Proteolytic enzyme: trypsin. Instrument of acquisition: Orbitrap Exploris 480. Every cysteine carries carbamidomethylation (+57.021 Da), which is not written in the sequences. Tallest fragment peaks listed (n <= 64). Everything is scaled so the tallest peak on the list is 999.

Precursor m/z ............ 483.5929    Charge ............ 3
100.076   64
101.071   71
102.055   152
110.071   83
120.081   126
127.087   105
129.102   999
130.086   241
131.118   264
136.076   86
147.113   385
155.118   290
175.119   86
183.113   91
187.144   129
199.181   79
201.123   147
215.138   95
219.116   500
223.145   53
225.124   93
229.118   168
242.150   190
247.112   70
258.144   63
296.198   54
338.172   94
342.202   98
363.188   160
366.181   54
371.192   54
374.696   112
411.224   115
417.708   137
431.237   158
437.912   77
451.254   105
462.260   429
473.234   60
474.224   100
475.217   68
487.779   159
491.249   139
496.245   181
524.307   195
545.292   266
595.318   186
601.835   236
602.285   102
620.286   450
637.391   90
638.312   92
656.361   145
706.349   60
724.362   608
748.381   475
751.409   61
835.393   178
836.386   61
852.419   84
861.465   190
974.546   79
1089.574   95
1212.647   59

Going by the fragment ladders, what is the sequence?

The precursor ion at m/z 483.5929 carries charge 3+, so its neutral mass is 1447.757 Da.

From the C-terminus, the y series, with water plus one proton (19.018) as its origin:
y1 147.113: +128.095 = K
y3 363.188: +216.075 = perhaps D + T, or E + S (order unknown)
y4 491.249: +128.061 = Q
y5 620.286: +129.037 = E
y6 748.381: +128.095 = K
y7 861.465: +113.084 = L/I
y8 974.546: +113.081 = L/I
y9 1089.574: +115.028 = D
Whole peptide (MH+) minus the last y ion: 359.19 = an unassigned stretch

Reading from the N-terminal end, the b series starts at a proton (1.007):
b2 247.112: +246.105 = perhaps M(+15.99) + V (order unknown)
b4 475.217: +228.105 = perhaps D + L/I, or E + V, or M + P, or N + N (order unknown)

Joining the ladders at b 247.112 and y 1089.574: 113.09 = L/I

These singly charged ions give only part of the sequence: (246.105 Da)LDLLKEQ(216.075 Da)K. L is written for L/I.

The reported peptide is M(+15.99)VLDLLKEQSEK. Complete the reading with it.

246.105 Da is M(+15.99)V, whose residues add up to 246.104.
216.075 Da is SE, whose residues add up to 216.075.
Its calculated mass is 1447.759 Da, and the precursor gives 1447.757.

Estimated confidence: secure, 99%
Explained peaks:
- Q immonium, 101.071
- E immonium, 102.055
- y(1)-H2O, 129.102
- y(1)-NH3, 130.086
- y(1), 147.113
- b(2)-CH4SO, 183.113
- a(2), 219.116
- b(2), 247.112
- y(2)-H2O, 258.144
- b(3)-CH4SO, 296.198
- LDL internal, 342.202
- y(3), 363.188
- y(6)-NH3^2, 366.181
- y(6)^2, 374.696
- b(4)-CH4SO, 411.224
- y(7)^2, 431.237
- precursor-CH4SO^3, 462.260
- y(4)-H2O, 473.234
- y(4)-NH3, 474.224
- b(4), 475.217
- y(8)^2, 487.779
- y(4), 491.249
- b(5)-CH4SO, 524.307
- y(9)^2, 545.292
- y(10)^2, 601.835
- y(5), 620.286
- b(6)-CH4SO, 637.391
- y(6), 748.381
- y(7), 861.465
- y(8), 974.546
- y(9), 1089.574